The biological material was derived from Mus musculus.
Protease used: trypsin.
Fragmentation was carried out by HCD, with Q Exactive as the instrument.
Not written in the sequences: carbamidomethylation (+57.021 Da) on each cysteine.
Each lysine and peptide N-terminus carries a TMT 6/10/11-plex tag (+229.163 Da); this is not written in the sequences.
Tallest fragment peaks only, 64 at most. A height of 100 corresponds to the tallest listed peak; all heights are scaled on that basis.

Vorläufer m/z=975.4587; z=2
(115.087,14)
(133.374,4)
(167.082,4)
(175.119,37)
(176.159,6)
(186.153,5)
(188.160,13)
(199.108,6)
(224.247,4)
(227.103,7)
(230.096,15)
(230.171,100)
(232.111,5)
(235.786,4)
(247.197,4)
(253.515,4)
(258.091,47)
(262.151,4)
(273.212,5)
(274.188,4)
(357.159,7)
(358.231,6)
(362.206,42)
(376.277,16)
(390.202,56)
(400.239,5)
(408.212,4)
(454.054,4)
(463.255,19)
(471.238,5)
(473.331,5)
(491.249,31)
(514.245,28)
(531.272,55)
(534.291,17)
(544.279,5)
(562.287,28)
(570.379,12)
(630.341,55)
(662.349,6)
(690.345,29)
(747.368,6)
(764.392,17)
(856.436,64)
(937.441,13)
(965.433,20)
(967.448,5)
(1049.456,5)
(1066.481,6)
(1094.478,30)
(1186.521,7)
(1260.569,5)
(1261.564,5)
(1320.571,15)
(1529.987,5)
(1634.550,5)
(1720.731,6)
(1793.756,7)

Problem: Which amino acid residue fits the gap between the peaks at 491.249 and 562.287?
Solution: Spacing 71.038 -> alanine (A), residue mass 71.037.

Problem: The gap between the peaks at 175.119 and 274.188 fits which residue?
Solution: Between the peaks lies a gap of 99.069, matching valine (V), for which the residue mass is 99.068.

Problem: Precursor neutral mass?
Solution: The value is 1948.903 Da, the product of (m/z − 1.00728) and 2.

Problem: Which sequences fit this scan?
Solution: CTAQGW(+31.99)EPEVPCVR
Chance of being right: 90%
Alternative assignments: none

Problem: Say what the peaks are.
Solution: 175.119 is y1, 199.108 is int(EP-CO), 227.103 is int(EP), 230.096 is int(PC-CO), 230.171 is whole tag, 258.091 is int(PC), 274.188 is y2, 357.159 is int(VPC), 362.206 is a1, 390.202 is b1, 463.255 is a2, 491.249 is b2, 514.245 is y4-NH3, 531.272 is y4, 534.291 is a3, 544.279 is b3-H2O, 562.287 is b3, 630.341 is y5, 662.349 is a4, 690.345 is b4, 747.368 is b5, 856.436 is y7, 937.441 is a6, 965.433 is b6, 1066.481 is a7, 1094.478 is b7, 1186.521 is y9-NH3, 1260.569 is y10, 1261.564 is y10 M+1, 1320.571 is b9